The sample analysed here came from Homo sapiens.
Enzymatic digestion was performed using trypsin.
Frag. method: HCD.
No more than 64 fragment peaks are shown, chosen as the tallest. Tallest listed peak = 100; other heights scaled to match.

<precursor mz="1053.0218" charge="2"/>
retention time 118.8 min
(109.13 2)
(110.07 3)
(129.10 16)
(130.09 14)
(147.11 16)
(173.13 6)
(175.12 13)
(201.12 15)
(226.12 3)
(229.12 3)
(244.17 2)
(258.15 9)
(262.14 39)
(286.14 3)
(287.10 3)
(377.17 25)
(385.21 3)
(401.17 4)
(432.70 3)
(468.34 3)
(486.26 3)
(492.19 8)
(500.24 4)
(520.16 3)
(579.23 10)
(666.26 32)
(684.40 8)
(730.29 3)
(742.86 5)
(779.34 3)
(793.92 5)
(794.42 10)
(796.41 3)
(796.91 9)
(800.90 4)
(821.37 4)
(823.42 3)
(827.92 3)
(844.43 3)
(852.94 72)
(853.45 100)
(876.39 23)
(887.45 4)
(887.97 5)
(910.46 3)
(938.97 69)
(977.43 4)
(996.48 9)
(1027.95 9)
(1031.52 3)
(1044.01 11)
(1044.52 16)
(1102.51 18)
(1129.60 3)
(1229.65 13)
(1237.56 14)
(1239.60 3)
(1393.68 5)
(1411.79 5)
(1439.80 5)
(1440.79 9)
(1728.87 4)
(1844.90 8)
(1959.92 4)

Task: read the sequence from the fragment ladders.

In neutral form, the 2+ precursor at m/z 1053.0218 has a mass of 2104.029 Da.

y ions in order from the C-terminus, measured from water plus a proton (19.018):
y1 147.11: +128.09 = K
y2 262.14: +115.03 = D
y3 377.17: +115.03 = D
y4 492.19: +115.02 = D
y5 579.23: +87.04 = S
y6 666.26: +87.03 = S
y7 779.34: +113.08 = L/I
y8 876.39: +97.05 = P
y9 977.43: +101.04 = T
y11 1237.56: +260.13 = a gap that may be L/I + M(+15.99), or P + Y (this step gives no order)
y12 1393.68: +156.12 = R
MH+ exceeds the last y ion by 711.36, corresponding to an unassigned stretch

b series, N-terminal end first, starting from the mass of a proton (1.007):
b2 229.12: +228.11 = a gap that may be D + L/I, or E + V, or M + P (this step gives no order)
b3 286.14: +57.02 = G
b4 401.17: +115.03 = maybe D
b? 1229.65: +828.48 = an unassigned stretch
b? 1439.80: +210.15 = a gap that may be L/I + P (this step gives no order)

Across the two ladders, b 401.17 to the complement of y 1393.68: 311.19 = an unassigned stretch

These steps get as far as (228.11 Da)G(115.03 Da)(311.19 Da)R(260.13 Da)TPLSSDDDK, leaving the gaps open. Any L could be I.

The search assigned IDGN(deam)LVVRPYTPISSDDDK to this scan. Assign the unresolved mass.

228.11 = ID (calculated 228.111)
115.03 = N(deam) (calculated 115.027)
311.19 = LVV (calculated 311.221)
260.13 = PY (calculated 260.116)
Whole peptide: calculated 2104.032 Da, measured 2104.029.

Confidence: secure, 99%
Interpreted peaks: [(129.10, "y1-H2O"), (130.09, "y1-NH3"), (147.11, "y1"), (201.12, "a2"), (229.12, "b2"), (258.15, "a3"), (262.14, "y2"), (286.14, "b3"), (377.17, "y3"), (385.21, "int(GN(deam)LV)"), (401.17, "b4"), (492.19, "y4"), (500.24, "int(PISSD)"), (579.23, "y5"), (666.26, "y6"), (779.34, "y7"), (796.41, "y14++"), (844.43, "y15-NH3++"), (852.94, "y15++"), (853.45, "y15++ isotope"), (876.39, "y8"), (910.46, "y16++"), (938.97, "y17++"), (977.43, "y9"), (996.48, "y18++"), (1044.01, "parent-H2O++"), (1044.52, "parent-NH3++"), (1229.65, "b11"), (1237.56, "y11"), (1393.68, "y12"), (1411.79, "a13"), (1439.80, "b13"), (1440.79, "b13 isotope"), (1728.87, "b16")]